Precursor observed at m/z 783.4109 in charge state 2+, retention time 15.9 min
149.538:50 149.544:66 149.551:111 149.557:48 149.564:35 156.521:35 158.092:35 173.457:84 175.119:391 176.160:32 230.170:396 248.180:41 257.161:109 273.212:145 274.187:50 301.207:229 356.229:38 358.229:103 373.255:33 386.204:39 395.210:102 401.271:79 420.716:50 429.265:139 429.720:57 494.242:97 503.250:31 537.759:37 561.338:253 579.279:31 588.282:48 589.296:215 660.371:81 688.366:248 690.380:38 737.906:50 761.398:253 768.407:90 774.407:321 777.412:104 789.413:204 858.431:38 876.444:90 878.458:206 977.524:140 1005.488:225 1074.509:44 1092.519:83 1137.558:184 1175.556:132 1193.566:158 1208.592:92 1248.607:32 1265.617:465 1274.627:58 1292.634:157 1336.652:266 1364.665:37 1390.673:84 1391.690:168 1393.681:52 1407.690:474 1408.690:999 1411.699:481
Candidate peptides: {"(tmt)-AGAC(cam)VTSESTVVR": 0.99}
Monoisotopic mass: 1564.8082 Da
Mass error: -0.6 ppm
Explained intensity: 57%
Bond coverage: 12 of 12
Protein match: Protein adenylyltransferase SelO, mitochondrial (SELENOO, Q9BVL4)
Position in protein: 216-228
Protein's organism: Homo sapiens
Neutral mass: 1564.807 Da
Residues whose order the peaks leave open: none
Ions assigned:
149.538 50 ?
149.544 66 ?
149.551 111 ?
149.557 48 ?
149.564 35 ?
156.521 35 ?
158.092 35 y(1)-NH3
173.457 84 ?
175.119 391 y(1)
176.160 32 ?
230.170 396 tag ion
248.180 41 ?
257.161 109 y(2)-NH3
273.212 145 a(1)
274.187 50 y(2)
301.207 229 b(1)
356.229 38 y(3)-NH3
358.229 103 b(2)
373.255 33 y(3)
386.204 39 ?
395.210 102 ?
401.271 79 a(3)
420.716 50 ?
429.265 139 b(3)
429.720 57 ?
494.242 97 ?
503.250 31 ?
537.759 37 ?
561.338 253 y(5)
579.279 31 ?
588.282 48 ?
589.296 215 b(4)
660.371 81 a(5)
688.366 248 b(5)
690.380 38 y(6)
737.906 50 ?
761.398 253 ?
768.407 90 ?
774.407 321 parent-H2O 2+
777.412 104 y(7)
789.413 204 b(6)
858.431 38 b(7)-H2O
876.444 90 b(7)
878.458 206 y(8)
977.524 140 y(9)
1005.488 225 b(8)
1074.509 44 b(9)-H2O
1092.519 83 b(9)
1137.558 184 y(10)
1175.556 132 b(10)-H2O
1193.566 158 b(10)
1208.592 92 y(11)
1248.607 32 ?
1265.617 465 y(12)
1274.627 58 b(11)-H2O
1292.634 157 b(11)
1336.652 266 ?
1364.665 37 ?
1390.673 84 ?
1391.690 168 ?
1393.681 52 ?
1407.690 474 ?
1408.690 999 ?
1411.699 481 ?

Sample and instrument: Organism(s): Homo sapiens. Experimental condition: material: sperm from semen; clinical group: normal. Cleaved with trypsin. The instrument in this experiment was Orbitrap Fusion; ions were fragmented by HCD.